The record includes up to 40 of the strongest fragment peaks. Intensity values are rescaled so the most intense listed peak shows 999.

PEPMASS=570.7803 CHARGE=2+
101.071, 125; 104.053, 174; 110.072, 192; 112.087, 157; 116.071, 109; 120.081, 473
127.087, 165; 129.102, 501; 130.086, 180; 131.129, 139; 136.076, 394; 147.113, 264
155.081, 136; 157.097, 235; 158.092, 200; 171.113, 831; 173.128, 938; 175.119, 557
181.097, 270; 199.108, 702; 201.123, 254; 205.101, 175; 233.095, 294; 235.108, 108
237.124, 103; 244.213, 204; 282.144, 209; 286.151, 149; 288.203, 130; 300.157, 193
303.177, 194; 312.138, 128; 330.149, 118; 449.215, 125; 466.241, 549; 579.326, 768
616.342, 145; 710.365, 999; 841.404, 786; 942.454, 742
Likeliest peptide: TPTMMLYAGR, high, 99%
Modifications: none; Theoretical neutral mass: 1139.5467 Da; Precursor mass error: -0.6 ppm; Protein: Branched-chain alpha-ketoacid dehydrogenase kinase (BCKDK, O14874); Location: 71-80; Protein's organism: Homo sapiens; Precursor neutral mass: 1139.546 Da; Order taken from the database: T1-P2, A8-G9
Annotation: y6 (710.365), a2 (171.113), y7 (841.404), y5 (579.326), y8 (942.454), b2 (199.108), y1 (175.119), y4 (466.241), immonium Y (136.076), int. TM (233.095), b2-H2O (181.097), b3-H2O (282.144), y1-NH3 (158.092), y3 (303.177), b3 (300.157), int. TM-CO (205.101), immonium M (104.053), immonium R-NH3 (112.087), y3-NH3 (286.151), int. PTM-H2O (312.138), y4-NH3 (449.215), int. PTM (330.149), int. YA (235.108)

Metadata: Taxonomy: Homo sapiens. The sample: material: primary macrophages; treatment: uninfected; time: 6 h; extract: phosphopeptide enrichment (iron affinity); method: Q Exactive positive DDA top10 HCD, 110 min gradient. Tandem mass spectra were obtained by HCD.